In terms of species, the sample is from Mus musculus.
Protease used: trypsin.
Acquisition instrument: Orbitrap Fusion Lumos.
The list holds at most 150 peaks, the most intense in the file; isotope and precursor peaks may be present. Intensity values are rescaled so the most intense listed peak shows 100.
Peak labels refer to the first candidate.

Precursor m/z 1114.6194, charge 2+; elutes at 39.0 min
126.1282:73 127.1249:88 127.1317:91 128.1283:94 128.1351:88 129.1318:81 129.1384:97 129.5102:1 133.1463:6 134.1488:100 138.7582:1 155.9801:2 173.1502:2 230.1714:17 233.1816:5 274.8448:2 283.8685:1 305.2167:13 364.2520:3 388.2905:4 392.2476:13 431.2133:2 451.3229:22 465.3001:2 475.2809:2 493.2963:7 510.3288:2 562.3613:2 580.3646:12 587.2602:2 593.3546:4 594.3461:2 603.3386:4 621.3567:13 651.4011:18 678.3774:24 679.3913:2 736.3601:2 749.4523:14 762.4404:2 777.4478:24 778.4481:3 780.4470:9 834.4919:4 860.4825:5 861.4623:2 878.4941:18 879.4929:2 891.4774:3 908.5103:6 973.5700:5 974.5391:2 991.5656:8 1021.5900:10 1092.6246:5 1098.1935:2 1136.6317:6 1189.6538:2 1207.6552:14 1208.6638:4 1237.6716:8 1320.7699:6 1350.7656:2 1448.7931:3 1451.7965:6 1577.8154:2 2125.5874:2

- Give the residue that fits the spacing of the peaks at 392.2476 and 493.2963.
  The two peaks differ by 101.0487; this matches threonine (T), residue mass 101.0477.

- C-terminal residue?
  Lysine (K)

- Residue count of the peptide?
  15 residues in total.

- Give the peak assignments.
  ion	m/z
y1	451.32
y2	580.36
y3	651.40
y4	780.45
y5	908.51
y6	1021.59
y8	1237.67
y9	1350.77
y10	1451.80
b1	392.25
b2	493.30
b3	621.36
b4	678.38
b5	777.45
b6	878.49
b8	1092.62
b9	1207.66
b11	1448.79
y2-H2O	562.36
y4-H2O	762.44
y5-NH3	891.48
b2-H2O	475.28
b3-H2O	603.34
b6-H2O	860.48
b6-NH3	861.46
b7-H2O	973.57
b9-H2O	1189.65
a1	364.25
a2	465.30
a3	593.35
a5	749.45
internal TLTD	431.21
whole tag	305.22
reporter ion	126.13
reporter ion	127.12
reporter ion	127.13
reporter ion	128.13
reporter ion	128.14
reporter ion	129.13
reporter ion	129.14
reporter ion	133.15
reporter ion	134.15
b5+i	778.45
b6+i	879.49
b9+i	1208.66

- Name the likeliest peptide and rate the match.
  [+304.2071]-STQGVTLTDLQEAEK[+304.2071] (confidence 0.99)

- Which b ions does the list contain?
  b1, b2, b3, b4, b5, b6, b8, b9 and b11.

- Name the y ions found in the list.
  y1, y2, y3, y4, y5, y6, y8, y9 and y10.

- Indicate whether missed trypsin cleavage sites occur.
  Zero.

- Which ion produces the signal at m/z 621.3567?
  m/z 621.3567 is b3: the first 3 residues (STQ), charge 1+.